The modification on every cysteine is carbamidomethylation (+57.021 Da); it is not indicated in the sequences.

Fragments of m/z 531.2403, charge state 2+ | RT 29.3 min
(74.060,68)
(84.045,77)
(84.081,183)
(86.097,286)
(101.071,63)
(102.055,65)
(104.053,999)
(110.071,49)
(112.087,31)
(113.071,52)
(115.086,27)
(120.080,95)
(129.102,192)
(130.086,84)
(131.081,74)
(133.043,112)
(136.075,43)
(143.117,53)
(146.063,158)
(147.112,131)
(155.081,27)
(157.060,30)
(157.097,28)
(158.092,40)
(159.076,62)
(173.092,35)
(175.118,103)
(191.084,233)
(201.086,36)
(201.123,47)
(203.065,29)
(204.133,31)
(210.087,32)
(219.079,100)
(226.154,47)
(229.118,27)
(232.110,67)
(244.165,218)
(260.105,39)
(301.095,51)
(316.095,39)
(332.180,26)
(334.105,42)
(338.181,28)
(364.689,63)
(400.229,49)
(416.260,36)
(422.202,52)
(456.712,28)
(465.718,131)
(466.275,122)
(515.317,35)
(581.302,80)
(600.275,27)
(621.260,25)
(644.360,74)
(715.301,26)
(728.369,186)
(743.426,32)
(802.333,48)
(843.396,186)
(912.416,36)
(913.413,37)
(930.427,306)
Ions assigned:
y1 +K	147.112
y3 +RY	466.275
y4 +D	581.302
y5 +F	728.369
y5^2	364.689
y6 +D	843.396
y6^2	422.202
y7 +S	930.427
y7^2	465.718
b2 +MS	219.079
b3 +D	334.105
y1-H2O	129.102
y1-NH3	130.086
y7-H2O	912.416
y7-H2O^2	456.712
b3-H2O	316.095
a2	191.084
internal SD	203.065
immonium K-NH3	84.081
immonium M	104.053
immonium R-NH3	112.087
immonium F	120.080
immonium Y	136.075
y7-H2O M+1	913.413
Candidates:
#1 MSDFDRYK, very strong
Modifications: none
Bonds covered: 6 of 7
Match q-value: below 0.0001
Protein match: Large ribosomal subunit protein eL14 (RPL14, A0A671UJY1)
Protein positions: 104-111
Protein's organism: Sparus aurata
Neutral mass: 1060.466 Da
Stretches of unproven order: R6-Y7

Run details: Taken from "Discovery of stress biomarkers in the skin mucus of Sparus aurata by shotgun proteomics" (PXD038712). The sample is from Sparus aurata. Sample conditions: material: skin mucus; treatment: hypoxia. Proteolysis: trypsin. Which instrument? Q Exactive.